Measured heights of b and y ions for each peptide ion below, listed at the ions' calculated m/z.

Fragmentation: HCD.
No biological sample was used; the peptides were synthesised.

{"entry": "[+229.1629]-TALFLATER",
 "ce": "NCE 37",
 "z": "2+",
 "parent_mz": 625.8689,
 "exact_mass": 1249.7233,
 "productMz": [175.1190,304.1616,331.2179,402.2550,405.2092,476.2463,515.3391,589.3304,662.4075,736.3988,775.4915,846.5287,849.4828,920.5200,947.5764,1076.6189],
 "i": [92,7,29,35,5,10,60,13,100,20,56,36,20,36,11,15],
 "annotation": ["y1","y2","b1","b2","y3","y4","b3","y5","b4","y6","b5","b6","y7","y8","b7","b8"]}

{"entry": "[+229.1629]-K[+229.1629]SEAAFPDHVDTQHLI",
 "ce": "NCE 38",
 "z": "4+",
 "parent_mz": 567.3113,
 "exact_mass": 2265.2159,
 "productMz": [132.1019,245.1860,294.2177,337.7337,382.2449,402.2550,437.7736,473.2921,481.2662,481.7563,514.2890,546.8263,552.6313,586.3138,587.4281,611.3511,629.0001,652.8661,712.3810,721.3956,726.3781,770.9298,825.4465,828.4433,878.9672,945.5770,1092.6454,1304.7251],
 "i": [6,9,7,2,7,9,13,43,47,1,12,46,46,23,3,2,17,100,4,14,5,4,2,4,2,4,5,2],
 "annotation": ["y1","y2","b1^2+","b2^2+","y3","b3^2+","b4^2+","b5^2+","b9^3+","y8^2+","b10^3+","b6^2+","b11^3+","b12^3+","b1","y5","b13^3+","b8^2+","b15^3+","b9^2+","y6","b10^2+","y7","b11^2+","b12^2+","b5","b6","b8"]}

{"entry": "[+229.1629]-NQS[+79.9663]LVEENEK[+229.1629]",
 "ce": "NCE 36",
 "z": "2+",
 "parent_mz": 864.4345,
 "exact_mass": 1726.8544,
 "productMz": [344.2131,376.2757,472.2717,505.3183,619.3613,748.4039,877.4465,976.5148,1089.5989],
 "i": [100,88,56,28,40,33,33,20,13],
 "annotation": ["b1","y1","b2","y2","y3","y4","y5","y6","y7"]}

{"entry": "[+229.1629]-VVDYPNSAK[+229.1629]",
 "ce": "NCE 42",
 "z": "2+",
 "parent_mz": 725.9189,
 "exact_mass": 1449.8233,
 "productMz": [329.2386,376.2757,428.3070,447.3128,534.3448,543.3340,648.3878,706.3973,745.4406,803.4501,908.5039,917.4930,1004.5250,1023.5308,1075.5621,1122.5992],
 "i": [52,31,18,12,14,100,6,17,42,1,17,3,2,5,2,4],
 "annotation": ["b1","y1","b2","y2","y3","b3","y4","b4","y5","b5","y6","b6","b7","y7","b8","y8"]}

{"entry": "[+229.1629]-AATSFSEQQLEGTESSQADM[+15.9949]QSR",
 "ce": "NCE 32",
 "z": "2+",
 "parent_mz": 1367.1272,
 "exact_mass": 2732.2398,
 "productMz": [175.1190,262.1510,301.2073,372.2444,390.2096,537.2449,560.3242,652.2719,707.3926,723.3090,794.4246,923.4672,938.3996,1025.4316,1051.5258,1154.4742,1179.5844,1292.6685,1312.5433,1421.7109,1441.5859,1554.6700,1708.8228],
 "i": [27,18,64,73,18,100,64,18,73,18,45,82,18,36,73,18,73,82,45,45,18,9,9],
 "annotation": ["y1","y2","b1","b2","y3","y4","b4","y5","b5","y6","b6","b7","y8","y9","b8","y10","b9","b10","y12","b11","y13","y14","b14"]}

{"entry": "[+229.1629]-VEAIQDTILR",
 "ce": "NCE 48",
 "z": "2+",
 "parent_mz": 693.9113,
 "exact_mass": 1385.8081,
 "productMz": [175.1190,288.2030,329.2386,401.2871,458.2812,502.3347,529.3184,617.3617,642.4024,745.4203,770.4610,885.4879,929.5414,986.5356,1058.5841],
 "i": [100,15,35,8,62,61,97,6,47,3,10,40,9,6,6],
 "annotation": ["y1","y2","b1","y3","b2","y4","b3","y5","b4","y6","b5","b6","y8","b7","y9"]}

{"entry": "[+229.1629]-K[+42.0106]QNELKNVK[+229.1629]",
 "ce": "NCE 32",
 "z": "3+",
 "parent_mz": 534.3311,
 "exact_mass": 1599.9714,
 "productMz": [321.6923,359.2447,376.2757,386.2136,400.2757,415.7867,475.3441,506.8031,528.3343,563.8245,589.3871,613.3588,642.3773,717.4821,771.4199,830.5661,884.5039],
 "i": [5,17,94,27,7,9,37,6,31,18,100,10,14,28,46,6,37],
 "annotation": ["b3^2+","y4^2+","y1","b4^2+","b1","y5^2+","y2","b6^2+","b2","b7^2+","y3","b8^2+","b3","y4","b4","y5","b5"]}

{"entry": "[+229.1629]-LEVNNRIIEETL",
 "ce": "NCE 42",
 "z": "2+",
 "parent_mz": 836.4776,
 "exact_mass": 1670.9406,
 "productMz": [132.1019,233.1496,343.2543,472.2969,478.2798,534.8218,571.3653,591.3638,655.8851,685.4082,720.4064,770.9302,799.4511,873.5040,955.5522,987.5469,1101.5898,1200.6583,1329.7009],
 "i": [11,23,66,100,48,9,46,10,17,36,13,4,19,5,2,5,6,15,13],
 "annotation": ["y1","y2","b1","b2","b6^2+","b7^2+","b3","b8^2+","b9^2+","b4","b10^2+","b11^2+","b5","y7","b6","y8","y9","y10","y11"]}

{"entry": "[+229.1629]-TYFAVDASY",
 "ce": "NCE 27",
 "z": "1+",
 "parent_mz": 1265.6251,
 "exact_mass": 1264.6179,
 "productMz": [331.2179,494.2812,641.3496,712.3867,811.4551,926.4821,935.4146,997.5192,1084.5513],
 "i": [10,19,32,56,54,100,1,43,32],
 "annotation": ["b1","b2","b3","b4","b5","b6","y8","b7","b8"]}

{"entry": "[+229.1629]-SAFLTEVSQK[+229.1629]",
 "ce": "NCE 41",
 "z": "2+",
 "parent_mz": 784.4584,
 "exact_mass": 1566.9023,
 "productMz": [317.2022,376.2757,388.2393,504.3343,535.3077,591.3663,648.3918,690.4348,749.4395,819.4774,878.4821,920.5250,977.5505,1033.6091,1064.5825,1180.6775,1192.6411,1251.7146],
 "i": [65,49,89,20,100,44,46,19,29,10,41,13,10,6,5,3,1,2],
 "annotation": ["b1","y1","b2","y2","b3","y3","b4","y4","b5","y5","b6","y6","b7","y7","b8","y8","b9","y9"]}

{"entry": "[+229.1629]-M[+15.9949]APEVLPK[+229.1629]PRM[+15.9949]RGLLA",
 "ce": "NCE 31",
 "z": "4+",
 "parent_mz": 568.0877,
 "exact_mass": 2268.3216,
 "productMz": [203.1390,377.2056,448.2427,461.9534,465.2711,499.6481,529.3456,531.9899,532.6709,608.0360,631.7150,633.0354,670.9042,674.3381,692.4265,748.9684,773.4065,798.5027,886.4905,911.5504,947.0689],
 "i": [8,9,25,13,6,8,100,3,79,14,13,2,3,34,28,6,20,5,2,3,1],
 "annotation": ["y2","b1","b2","y10^3+","y8^2+","y11^3+","y5","b10^3+","y12^3+","y14^3+","y15^3+","b12^3+","b8^2+","b4","y10^2+","y11^2+","b5","y12^2+","b6","y14^2+","y15^2+"]}

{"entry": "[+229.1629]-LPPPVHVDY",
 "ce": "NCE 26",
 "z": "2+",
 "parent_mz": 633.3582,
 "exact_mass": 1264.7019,
 "productMz": [182.0812,343.2543,396.1765,435.7736,440.3070,485.3078,533.2354,542.8213,729.3566,733.4810,826.4094,870.5399,923.4622],
 "i": [2,21,2,100,2,51,18,59,2,55,3,6,25],
 "annotation": ["y1","b1","y3","b6^2+","b2","b7^2+","y4","b8^2+","y6","b5","y7","b6","y8"]}

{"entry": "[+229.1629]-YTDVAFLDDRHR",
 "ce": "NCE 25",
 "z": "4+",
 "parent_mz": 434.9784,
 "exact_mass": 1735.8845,
 "productMz": [175.1190,234.6431,292.1566,312.1779,320.1666,349.6701,393.2336,406.2121,468.2790,479.7463,494.2812,515.2649,564.7991,609.3082,622.3126,708.3766,779.4137],
 "i": [13,11,18,3,3,8,6,27,7,78,8,100,12,95,3,30,7],
 "annotation": ["y1","y3^2+","y4^2+","y2","y7^3+","y5^2+","b1","y6^2+","y3","y7^2+","b2","y8^2+","y9^2+","b3","y10^2+","b4","b5"]}